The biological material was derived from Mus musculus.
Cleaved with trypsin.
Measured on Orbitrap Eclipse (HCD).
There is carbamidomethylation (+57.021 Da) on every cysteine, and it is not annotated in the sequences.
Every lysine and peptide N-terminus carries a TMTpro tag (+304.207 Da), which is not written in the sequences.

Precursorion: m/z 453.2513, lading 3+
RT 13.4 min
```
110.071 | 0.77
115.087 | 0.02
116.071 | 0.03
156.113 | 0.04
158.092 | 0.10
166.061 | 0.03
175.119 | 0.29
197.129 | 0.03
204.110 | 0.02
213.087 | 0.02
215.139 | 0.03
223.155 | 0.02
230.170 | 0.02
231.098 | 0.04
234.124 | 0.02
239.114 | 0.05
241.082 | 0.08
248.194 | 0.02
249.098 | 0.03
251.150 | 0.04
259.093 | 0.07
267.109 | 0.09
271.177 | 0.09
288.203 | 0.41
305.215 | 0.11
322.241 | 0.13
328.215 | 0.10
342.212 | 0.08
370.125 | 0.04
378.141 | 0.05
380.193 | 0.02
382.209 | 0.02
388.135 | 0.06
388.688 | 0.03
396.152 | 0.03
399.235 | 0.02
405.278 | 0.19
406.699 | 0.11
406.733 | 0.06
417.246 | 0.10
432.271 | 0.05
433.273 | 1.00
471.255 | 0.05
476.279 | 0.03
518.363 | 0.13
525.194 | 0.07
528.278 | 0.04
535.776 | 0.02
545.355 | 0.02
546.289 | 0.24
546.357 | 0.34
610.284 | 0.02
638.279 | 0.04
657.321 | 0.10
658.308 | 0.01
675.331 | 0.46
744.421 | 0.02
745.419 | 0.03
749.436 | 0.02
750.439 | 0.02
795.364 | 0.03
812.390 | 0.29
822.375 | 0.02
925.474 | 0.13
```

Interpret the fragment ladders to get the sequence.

Precursor m/z 453.2513 at 3+ works out to 1356.732 Da neutral mass.

Beginning at water plus a proton (19.018), read the y ions from the C-terminus:
y1 175.119: +156.101 = R
y2 288.203: +113.084 = L/I
y3 417.246: +129.043 = E
y4 546.289: +129.043 = E
y5 675.331: +129.042 = E
y6 812.390: +137.059 = H
y7 925.474: +113.084 = L/I
What is left from the last y ion to MH+: 432.27 = Q with the terminal +304.21

From the N-terminus, the b series, with one proton (1.007) as its origin:
b1 433.273: +432.266 = Q with the terminal +304.21
b2 546.357: +113.084 = L/I

So the match is QIHEEEIR, and its mass works out to 1356.732 Da. The steps do not tell L from I, so the letters chosen there are not shown by the ladders.

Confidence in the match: 0.99
Peak identities: Imm-H = 110.071, y1-NH3+ = 158.092, y1+ = 175.119, int. IH-CO = 223.155, int. EE-CO = 231.098, int. HE-CO = 239.114, int. EE-H2O = 241.082, int. HE-H2O = 249.098, int. IH = 251.150, int. EE = 259.093, int. HE = 267.109, y2-NH3+ = 271.177, y2+ = 288.203, whole tag = 305.215, b3++ = 342.212, int. EEE-H2O = 370.125, int. HEE-H2O = 378.141, int. IHE = 380.193, int. EEE = 388.135, int. HEE = 396.152, y3-H2O+ = 399.235, a1+ = 405.278, y6++ = 406.699, b4++ = 406.733, y3+ = 417.246, b1+ = 433.273, b5++ = 471.255, a2+ = 518.363, int. HEEE = 525.194, y4-H2O+ = 528.278, b6++ = 535.776, y4+ = 546.289, b2+ = 546.357, y5-H2O+ = 657.321, y5-NH3+ = 658.308, y5+ = 675.331, y6-NH3+ = 795.364, y6+ = 812.390, y7+ = 925.474